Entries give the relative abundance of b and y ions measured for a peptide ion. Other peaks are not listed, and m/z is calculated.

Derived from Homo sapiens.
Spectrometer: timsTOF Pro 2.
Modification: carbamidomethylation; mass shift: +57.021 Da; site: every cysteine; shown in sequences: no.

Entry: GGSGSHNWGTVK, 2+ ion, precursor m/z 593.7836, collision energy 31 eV
246.181 33 y2
347.229 20 y3
404.250 56 y4
483.195 66 b6
590.330 41 y5
597.238 100 b7
704.373 90 y6
783.317 7 b8
840.338 52 b9
841.432 44 y7
928.464 16 y8
941.386 57 b10
985.485 21 y9
1040.454 8 b11

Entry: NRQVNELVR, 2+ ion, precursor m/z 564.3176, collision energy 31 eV
271.151 43 b2
387.271 89 y3
399.210 24 b3
498.278 51 b4
612.321 100 b5
630.357 58 y5
729.425 54 y6
741.364 49 b6
854.448 46 b7
857.484 36 y7
953.516 7 b8

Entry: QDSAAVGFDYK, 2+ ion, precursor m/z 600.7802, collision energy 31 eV
244.093 12 b2
310.176 17 y2
331.125 18 b3
402.162 16 b4
425.203 49 y3
473.199 34 b5
572.267 17 b6
572.271 11 y4
629.289 78 b7
629.293 100 y5
728.361 77 y6
799.398 96 y7
870.436 19 y8
891.384 12 b9
957.468 32 y9
1054.448 13 b10
1072.495 13 y10

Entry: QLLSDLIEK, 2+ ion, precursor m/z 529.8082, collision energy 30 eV
242.150 42 b2
276.155 32 y2
355.234 30 b3
389.239 52 y3
502.324 27 y4
557.293 35 b5
617.350 34 y5
704.383 100 y6
783.461 30 b7
817.467 83 y7
912.504 10 b8
930.551 13 y8

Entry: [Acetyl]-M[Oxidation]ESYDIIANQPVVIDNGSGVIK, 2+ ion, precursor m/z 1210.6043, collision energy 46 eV
416.287 55 y4
560.340 72 y6
569.191 36 b4
684.218 58 b5
789.410 60 y8
797.302 60 b6
902.494 9 y9
910.386 100 b7
981.423 42 b8
1001.563 19 y10
1095.466 18 b9
1197.684 25 y12
1223.525 26 b10
1325.742 46 y13
1510.822 58 y15

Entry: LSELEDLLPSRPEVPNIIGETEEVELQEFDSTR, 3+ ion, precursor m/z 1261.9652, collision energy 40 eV
363.199 12 y3
478.226 36 y4
625.294 90 y5
800.404 92 b7
882.395 55 y7
895.470 23 b16²⁺
913.488 58 b8
952.012 62 b17²⁺
995.479 12 y8
1008.554 100 b18²⁺
1281.153 28 b23²⁺
1330.687 56 b24²⁺
1352.633 12 y11
1436.204 71 y25²⁺

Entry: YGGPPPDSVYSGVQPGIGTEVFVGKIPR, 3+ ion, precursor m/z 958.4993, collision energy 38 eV
278.114 71 b3
375.166 60 b4
472.219 42 b5
522.814 82 y9²⁺
569.272 11 b6
570.372 75 y5
684.299 27 b7
735.427 80 y14²⁺
799.457 89 y15²⁺
816.509 100 y7
848.991 100 y16²⁺
870.399 46 b9
877.502 51 y17²⁺
915.577 24 y8
921.018 75 y18²⁺
1002.549 61 y19²⁺
1033.463 23 b10
1052.083 11 y20²⁺
1120.495 25 b11
1177.516 43 b12
1201.639 48 y23²⁺
1202.689 24 y11
1250.166 72 y24²⁺
1276.584 32 b13
1404.643 75 b14

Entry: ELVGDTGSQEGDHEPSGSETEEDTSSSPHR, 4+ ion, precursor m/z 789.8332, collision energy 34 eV
243.134 75 b2
386.191 89 y7²⁺
409.231 49 y3
443.704 72 y8²⁺
496.263 23 y4
508.226 75 y9²⁺
514.251 48 b5
583.295 92 y5
615.298 25 b6
670.327 78 y6
672.320 49 b7
687.792 66 y12²⁺
727.805 43 b14²⁺
731.308 70 y13²⁺
759.352 14 b8
759.819 57 y14²⁺
771.374 65 y7
776.332 66 b15²⁺
819.848 66 b16²⁺
848.358 66 b17²⁺
851.861 74 y16²⁺
886.401 100 y8
887.411 76 b9
891.874 72 b18²⁺
1006.919 55 b20²⁺
1015.444 43 y9
1016.453 53 b10
1071.441 93 b21²⁺
1135.457 26 y21²⁺
1135.962 56 b22²⁺
1144.487 10 y10
1193.475 36 b23²⁺
1243.003 66 y23²⁺
1271.513 23 y24²⁺
1287.515 27 b25²⁺

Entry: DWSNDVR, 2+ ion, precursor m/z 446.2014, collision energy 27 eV
274.187 7 y2
302.114 3 b2
389.146 5 b3
389.214 5 y3
503.188 7 b4
503.257 20 y4
590.289 100 y5
776.369 3 y6

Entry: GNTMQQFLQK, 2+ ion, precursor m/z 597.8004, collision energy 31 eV
273.119 52 b3
275.171 82 y2
388.255 64 y3
532.218 84 b5
535.324 37 y4
663.382 76 y5
791.441 100 y6
920.429 43 b8
922.482 40 y7
1023.529 25 y8
1048.488 7 b9
1137.572 23 y9